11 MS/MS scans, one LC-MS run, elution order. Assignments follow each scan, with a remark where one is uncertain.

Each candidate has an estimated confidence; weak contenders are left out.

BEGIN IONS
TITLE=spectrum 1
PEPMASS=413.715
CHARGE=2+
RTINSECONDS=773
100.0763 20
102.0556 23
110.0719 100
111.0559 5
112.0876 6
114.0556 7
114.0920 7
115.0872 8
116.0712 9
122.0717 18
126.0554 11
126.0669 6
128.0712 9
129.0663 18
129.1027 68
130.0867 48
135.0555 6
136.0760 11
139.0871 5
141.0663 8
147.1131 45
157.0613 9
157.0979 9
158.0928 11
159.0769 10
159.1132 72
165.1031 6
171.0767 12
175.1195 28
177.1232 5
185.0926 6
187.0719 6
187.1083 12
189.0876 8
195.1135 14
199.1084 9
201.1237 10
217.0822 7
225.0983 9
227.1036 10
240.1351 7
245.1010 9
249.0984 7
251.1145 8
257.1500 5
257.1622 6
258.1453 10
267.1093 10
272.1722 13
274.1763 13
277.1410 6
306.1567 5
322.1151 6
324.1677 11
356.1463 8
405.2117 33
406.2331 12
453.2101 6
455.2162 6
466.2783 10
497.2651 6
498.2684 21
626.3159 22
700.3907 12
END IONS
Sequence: none found
Observed mass: 825.415 Da

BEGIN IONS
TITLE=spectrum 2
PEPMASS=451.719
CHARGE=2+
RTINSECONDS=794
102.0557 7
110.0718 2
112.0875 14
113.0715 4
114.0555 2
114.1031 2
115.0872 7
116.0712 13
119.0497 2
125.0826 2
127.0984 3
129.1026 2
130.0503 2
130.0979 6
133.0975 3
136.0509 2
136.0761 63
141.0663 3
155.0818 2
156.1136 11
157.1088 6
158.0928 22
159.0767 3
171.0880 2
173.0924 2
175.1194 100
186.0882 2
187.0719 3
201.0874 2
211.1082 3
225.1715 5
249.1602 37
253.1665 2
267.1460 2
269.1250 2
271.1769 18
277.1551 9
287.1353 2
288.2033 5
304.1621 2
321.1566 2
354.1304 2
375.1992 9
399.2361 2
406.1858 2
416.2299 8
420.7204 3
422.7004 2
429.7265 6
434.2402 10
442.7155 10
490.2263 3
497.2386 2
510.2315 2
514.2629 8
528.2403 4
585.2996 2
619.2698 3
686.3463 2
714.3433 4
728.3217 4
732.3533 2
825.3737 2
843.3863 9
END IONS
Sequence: not identified
Observed mass: 901.423 Da

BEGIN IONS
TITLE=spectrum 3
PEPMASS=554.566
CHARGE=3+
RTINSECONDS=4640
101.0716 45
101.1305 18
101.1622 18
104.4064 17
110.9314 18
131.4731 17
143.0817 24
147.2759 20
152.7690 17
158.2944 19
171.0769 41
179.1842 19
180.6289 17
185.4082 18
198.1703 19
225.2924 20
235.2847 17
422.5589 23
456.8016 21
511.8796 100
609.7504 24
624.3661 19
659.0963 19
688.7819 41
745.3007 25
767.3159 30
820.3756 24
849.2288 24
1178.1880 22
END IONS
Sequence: no confident match
Observed mass: 1660.676 Da

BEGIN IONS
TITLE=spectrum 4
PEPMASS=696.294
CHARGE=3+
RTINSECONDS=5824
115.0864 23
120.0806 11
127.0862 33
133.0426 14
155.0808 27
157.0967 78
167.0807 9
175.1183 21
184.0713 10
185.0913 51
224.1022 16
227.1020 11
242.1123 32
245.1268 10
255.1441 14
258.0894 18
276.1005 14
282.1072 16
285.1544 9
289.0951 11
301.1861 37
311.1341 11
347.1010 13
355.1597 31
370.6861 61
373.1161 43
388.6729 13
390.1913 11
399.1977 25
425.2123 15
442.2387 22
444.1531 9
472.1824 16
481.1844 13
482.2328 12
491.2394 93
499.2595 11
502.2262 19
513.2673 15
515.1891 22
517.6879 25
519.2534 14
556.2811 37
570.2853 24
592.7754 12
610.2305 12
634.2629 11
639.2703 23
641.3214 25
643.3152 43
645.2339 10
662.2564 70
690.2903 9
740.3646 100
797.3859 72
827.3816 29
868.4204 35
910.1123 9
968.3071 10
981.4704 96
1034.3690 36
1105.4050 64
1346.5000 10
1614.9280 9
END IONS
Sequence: no reliable match
Observed mass: 2085.860 Da

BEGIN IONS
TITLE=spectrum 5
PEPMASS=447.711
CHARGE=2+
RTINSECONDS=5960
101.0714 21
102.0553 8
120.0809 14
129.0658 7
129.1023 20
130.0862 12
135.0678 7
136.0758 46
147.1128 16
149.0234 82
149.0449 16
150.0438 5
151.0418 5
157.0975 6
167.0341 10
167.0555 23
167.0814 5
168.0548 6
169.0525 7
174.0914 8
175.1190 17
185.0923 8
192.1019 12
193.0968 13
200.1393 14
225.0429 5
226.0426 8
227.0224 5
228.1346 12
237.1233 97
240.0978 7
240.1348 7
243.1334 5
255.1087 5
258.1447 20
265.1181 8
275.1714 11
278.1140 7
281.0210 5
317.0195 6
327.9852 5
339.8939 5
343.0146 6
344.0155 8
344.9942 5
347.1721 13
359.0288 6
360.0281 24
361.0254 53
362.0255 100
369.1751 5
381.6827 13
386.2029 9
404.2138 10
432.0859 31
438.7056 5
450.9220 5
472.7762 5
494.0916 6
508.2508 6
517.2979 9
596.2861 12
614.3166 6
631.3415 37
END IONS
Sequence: unassigned
Observed mass: 893.407 Da

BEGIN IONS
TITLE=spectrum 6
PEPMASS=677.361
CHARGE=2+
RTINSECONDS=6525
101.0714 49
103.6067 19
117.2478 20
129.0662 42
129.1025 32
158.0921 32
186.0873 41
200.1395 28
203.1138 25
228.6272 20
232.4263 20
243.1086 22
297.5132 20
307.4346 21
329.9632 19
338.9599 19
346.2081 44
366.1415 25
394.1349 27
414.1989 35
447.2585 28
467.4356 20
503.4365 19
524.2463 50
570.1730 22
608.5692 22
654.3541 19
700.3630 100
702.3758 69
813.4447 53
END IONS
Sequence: none found
Observed mass: 1352.707 Da

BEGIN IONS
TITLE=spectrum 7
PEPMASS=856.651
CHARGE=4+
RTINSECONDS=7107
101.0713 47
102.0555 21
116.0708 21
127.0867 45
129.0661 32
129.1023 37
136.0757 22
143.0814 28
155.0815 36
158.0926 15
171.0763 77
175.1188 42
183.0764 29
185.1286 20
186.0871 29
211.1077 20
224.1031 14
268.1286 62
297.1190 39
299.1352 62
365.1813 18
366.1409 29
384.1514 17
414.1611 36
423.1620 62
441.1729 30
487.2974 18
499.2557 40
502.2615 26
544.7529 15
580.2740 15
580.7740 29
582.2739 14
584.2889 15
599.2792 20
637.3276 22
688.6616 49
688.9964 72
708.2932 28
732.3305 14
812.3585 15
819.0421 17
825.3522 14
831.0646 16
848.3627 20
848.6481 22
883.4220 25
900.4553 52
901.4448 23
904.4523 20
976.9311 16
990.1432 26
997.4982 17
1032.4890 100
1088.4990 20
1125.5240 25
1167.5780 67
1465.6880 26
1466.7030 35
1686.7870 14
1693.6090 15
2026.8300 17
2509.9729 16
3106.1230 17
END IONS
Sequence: no peptide assigned
Observed mass: 3422.575 Da

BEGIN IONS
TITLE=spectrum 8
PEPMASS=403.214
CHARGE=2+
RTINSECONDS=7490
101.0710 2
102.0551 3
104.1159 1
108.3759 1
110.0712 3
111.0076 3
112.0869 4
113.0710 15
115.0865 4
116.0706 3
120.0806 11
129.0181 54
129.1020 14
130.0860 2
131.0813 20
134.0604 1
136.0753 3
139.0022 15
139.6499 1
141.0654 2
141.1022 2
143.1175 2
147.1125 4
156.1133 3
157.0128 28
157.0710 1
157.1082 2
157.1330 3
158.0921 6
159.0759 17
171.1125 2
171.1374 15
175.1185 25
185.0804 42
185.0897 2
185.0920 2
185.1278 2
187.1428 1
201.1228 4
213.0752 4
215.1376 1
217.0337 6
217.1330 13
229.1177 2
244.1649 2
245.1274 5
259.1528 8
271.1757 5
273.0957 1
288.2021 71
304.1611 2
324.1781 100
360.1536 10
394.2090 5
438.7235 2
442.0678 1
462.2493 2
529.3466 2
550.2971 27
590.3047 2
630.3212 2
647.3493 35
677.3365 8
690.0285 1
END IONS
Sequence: GTPFDIR
Match confidence: speculative, 35%
Other possibilities: none found
Observed mass: 804.413 Da
Peak labels: 175.12 y1, 288.20 y2, 550.30 y4, 647.35 y5, 324.18 y5^2, 159.08 b2, 157.11 y1-H2O, 158.09 y1-NH3, 271.18 y2-NH3, 630.32 y5-NH3, 141.07 b2-H2O, 131.08 a2, 394.21 precursor-H2O^2, 201.12 internal-DI-CO, 217.13 internal-PF-CO, 229.12 internal-DI, 245.13 internal-PF, 360.15 internal-PFD, 112.09 immonium R-NH3, 120.08 immonium F

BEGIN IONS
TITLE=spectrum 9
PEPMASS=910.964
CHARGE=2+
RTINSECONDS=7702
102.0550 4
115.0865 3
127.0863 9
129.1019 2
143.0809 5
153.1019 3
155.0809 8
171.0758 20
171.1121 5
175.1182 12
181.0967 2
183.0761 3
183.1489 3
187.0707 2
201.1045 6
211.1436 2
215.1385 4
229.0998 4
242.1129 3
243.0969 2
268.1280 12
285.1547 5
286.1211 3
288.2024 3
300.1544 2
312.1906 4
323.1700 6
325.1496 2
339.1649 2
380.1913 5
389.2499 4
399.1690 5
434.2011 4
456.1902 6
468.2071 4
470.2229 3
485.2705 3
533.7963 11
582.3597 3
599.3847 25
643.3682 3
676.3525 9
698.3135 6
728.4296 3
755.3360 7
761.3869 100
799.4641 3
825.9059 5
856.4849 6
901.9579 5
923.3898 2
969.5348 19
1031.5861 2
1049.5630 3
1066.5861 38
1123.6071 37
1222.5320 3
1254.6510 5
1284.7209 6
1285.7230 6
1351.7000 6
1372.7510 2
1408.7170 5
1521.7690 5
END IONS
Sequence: none found
Observed mass: 1819.913 Da

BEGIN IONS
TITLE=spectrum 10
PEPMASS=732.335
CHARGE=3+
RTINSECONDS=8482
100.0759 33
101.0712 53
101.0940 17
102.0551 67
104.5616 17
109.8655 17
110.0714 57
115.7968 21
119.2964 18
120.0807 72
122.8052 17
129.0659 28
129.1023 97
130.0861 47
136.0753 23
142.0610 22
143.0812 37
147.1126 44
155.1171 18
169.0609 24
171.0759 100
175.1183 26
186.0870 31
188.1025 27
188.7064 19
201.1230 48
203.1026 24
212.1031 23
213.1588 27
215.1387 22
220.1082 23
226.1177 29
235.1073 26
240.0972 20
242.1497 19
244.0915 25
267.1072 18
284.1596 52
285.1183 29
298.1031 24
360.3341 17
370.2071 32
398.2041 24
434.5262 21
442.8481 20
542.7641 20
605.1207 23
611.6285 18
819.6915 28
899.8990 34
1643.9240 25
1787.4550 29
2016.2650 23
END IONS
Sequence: no confident match
Observed mass: 2193.983 Da

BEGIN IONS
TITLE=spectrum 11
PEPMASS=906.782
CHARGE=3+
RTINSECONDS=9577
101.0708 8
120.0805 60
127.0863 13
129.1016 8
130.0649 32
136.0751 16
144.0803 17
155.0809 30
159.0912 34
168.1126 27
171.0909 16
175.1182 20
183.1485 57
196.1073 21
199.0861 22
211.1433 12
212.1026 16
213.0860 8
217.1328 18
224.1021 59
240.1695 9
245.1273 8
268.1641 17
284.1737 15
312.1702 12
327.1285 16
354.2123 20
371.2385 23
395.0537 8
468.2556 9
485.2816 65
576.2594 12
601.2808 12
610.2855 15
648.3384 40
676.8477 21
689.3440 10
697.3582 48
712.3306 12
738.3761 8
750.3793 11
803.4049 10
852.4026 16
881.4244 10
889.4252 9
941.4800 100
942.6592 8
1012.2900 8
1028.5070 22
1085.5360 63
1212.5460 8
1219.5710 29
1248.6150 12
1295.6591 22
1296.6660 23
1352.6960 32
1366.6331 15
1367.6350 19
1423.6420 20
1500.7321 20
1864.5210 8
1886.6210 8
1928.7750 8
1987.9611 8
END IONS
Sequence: unassigned
Observed mass: 2717.324 Da

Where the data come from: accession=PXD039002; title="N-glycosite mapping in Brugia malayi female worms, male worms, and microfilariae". This sample is of Brugia malayi origin. Sample details: material: whole worms; time: adult male; treatment: PNGase F deglycosylation in 18O water; extract: total tryptic peptides (no enrichment). Protease used: trypsin. The measurements were made on Q Exactive.